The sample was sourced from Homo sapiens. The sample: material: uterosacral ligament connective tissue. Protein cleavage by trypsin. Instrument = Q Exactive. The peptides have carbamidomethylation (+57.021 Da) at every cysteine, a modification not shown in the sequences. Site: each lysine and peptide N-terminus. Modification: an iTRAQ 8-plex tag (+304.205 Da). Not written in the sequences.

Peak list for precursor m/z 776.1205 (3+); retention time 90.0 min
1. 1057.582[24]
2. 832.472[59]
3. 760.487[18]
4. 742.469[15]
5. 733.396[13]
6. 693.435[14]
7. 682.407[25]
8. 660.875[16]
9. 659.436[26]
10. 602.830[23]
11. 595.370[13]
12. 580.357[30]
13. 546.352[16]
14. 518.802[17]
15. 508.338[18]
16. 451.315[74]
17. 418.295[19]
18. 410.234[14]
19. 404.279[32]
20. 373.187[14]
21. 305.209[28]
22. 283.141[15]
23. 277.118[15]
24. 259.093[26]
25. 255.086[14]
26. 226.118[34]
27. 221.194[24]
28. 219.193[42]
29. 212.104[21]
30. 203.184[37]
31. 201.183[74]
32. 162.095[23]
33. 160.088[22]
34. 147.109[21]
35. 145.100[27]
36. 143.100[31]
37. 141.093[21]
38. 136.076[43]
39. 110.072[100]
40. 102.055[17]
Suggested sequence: VAALTFEANVLAELEK
Certainty: 90%
Mods: only the fixed ones | Chemical formula: C92[13C]14H176N24[15N]2O31 | Theoretical neutral mass: 2325.3405 Da | Explained intensity: 24% | Bonds covered: 7 of 15 | Source protein: Ras-related protein Rab-34 (RAB34, Q9BZG1) | Residues: 212-227 | Species: Homo sapiens | Neutral mass: 2325.340 Da | Order not shown by the fragments: F6-E13
Matched peaks:
102.06,imm. E
305.21,whole tag
404.28,b1
451.32,y1
546.35,b3
580.36,y2
659.44,b4
693.44,y3
742.47,b5-H2O
760.49,b5